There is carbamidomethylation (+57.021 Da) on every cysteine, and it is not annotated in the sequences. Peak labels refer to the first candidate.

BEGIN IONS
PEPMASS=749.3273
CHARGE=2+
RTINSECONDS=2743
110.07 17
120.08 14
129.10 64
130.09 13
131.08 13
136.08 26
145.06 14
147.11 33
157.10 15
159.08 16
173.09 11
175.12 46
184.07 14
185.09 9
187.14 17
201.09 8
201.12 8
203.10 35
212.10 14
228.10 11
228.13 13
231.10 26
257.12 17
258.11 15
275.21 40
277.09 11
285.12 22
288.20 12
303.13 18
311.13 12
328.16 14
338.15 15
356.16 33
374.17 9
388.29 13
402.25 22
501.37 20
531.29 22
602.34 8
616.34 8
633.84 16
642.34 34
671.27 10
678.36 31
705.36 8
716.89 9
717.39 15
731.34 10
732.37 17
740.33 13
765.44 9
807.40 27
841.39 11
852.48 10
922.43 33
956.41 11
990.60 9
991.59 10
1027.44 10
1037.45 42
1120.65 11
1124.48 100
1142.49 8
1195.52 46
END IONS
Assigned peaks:
m/z 1124.48: y9
m/z 1195.52: y10
m/z 175.12: y1
m/z 1037.45: y8
m/z 922.43: y7
m/z 356.16: b5-18
m/z 678.36: y5
m/z 807.40: y6
m/z 402.25: y3
m/z 285.12: b4-18
m/z 531.29: y4
m/z 303.13: b4
m/z 159.08: internal GT
m/z 184.07: b3-18
m/z 145.06: b2
m/z 120.08: imm. F
m/z 131.08: internal GT-28
m/z 228.13: internal NL
m/z 288.20: y2
m/z 173.09: internal TA
m/z 374.17: b5
Likeliest peptide: GSGTASDDEFENLR
Assignment confidence: near certain, 99%
PTMs: none | Theoretical neutral mass: 1496.6379 Da | Bond coverage: 11 of 13 | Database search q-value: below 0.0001 | Order taken from the database: G1-S2, G3-T4

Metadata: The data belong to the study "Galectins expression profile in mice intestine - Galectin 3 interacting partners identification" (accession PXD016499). Origin (species): Mus musculus. The sample: strain: C57BL/6; material: jejunum enterocytes. Proteolysis was carried out with trypsin. The technique used to fragment the peptides was HCD.